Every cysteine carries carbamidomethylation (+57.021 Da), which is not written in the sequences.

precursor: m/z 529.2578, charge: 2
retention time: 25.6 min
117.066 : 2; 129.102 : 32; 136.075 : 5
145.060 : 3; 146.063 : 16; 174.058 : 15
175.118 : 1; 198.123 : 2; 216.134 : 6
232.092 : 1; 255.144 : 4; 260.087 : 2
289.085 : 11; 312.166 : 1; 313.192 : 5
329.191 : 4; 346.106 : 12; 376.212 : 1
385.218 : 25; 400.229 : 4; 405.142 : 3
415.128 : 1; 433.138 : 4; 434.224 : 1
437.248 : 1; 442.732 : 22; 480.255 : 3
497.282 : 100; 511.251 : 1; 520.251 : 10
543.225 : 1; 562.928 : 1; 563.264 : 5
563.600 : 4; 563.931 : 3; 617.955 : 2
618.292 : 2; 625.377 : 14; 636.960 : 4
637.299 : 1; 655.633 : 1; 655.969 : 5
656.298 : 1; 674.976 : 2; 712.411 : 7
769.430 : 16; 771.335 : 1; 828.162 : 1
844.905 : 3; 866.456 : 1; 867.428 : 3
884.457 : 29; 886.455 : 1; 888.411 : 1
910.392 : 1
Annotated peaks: y1 (175.118), y3 (329.191), y4 (400.229), y5 (497.282), y6 (625.377), y6++ (313.192), y7 (712.411), y8 (769.430), y8++ (385.218), y9 (884.457), y9++ (442.732), b1 (174.058), b2 (289.085), b3 (346.106), b4 (433.138), y2-NH3 (255.144), y3-NH3 (312.166), y5-NH3 (480.255), y8-H2O++ (376.212), y9-NH3 (867.428), b4-H2O (415.128), b5-H2O (543.225), a1 (146.063), a4 (405.142), p-H2O++ (520.251), internal-GS-CO (117.066), internal-GS (145.060), internal-SK-H2O (198.123), internal-SK (216.134), internal-DGS (260.087)
Interpretation: (+42.01)-MDGSKPAGPR (confident, 99%)
PTMs: acetylation on the N-terminus
Molecular formula: C43H72N14O15S
Monoisotopic mass: 1056.5022 Da
Source protein: Ankyrin repeat and SOCS box protein 9 (ASB9, Q96DX5)
Protein's organism: Homo sapiens
Observed mass: 1056.501 Da
Residues whose order the peaks leave open: G8-P9

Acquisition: Sample from Homo sapiens. How were the ions fragmented? By HCD.